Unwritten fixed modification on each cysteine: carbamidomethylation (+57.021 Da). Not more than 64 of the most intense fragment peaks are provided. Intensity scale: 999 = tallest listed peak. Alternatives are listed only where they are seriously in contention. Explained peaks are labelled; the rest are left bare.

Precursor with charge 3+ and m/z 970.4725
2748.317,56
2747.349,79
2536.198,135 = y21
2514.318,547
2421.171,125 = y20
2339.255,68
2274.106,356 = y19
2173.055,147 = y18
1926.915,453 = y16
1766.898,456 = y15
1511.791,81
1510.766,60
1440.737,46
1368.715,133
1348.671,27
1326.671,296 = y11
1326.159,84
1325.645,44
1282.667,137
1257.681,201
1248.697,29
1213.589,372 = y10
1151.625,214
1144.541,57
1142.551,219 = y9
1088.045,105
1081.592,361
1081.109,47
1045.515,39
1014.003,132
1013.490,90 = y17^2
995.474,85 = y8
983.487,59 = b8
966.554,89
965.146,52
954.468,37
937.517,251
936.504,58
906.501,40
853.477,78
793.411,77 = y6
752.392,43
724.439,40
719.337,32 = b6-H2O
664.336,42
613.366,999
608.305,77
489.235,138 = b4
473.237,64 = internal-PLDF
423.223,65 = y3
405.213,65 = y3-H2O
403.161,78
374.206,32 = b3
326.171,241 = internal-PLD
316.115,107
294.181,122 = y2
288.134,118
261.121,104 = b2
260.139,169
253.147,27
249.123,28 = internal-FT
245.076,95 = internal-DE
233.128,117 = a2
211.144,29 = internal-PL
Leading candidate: YPLDFTFVCPTEIIAFSDRVDEFK
Confidence: firm
Mods: only the fixed ones | Theoretical neutral mass: 2908.3993 Da | Precursor error: -1.3 ppm | Bond coverage: 15 of 23 | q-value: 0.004 | Precursor neutral mass: 2908.396 Da | Termini: one end was not made by the enzyme

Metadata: The sample derives from Nematostella vectensis. Peptides were produced with trypsin as the protease. Instrument of acquisition: Q Exactive. Peaks come from MaxQuant's processed lists, in which most multiply charged fragments are given as 1+.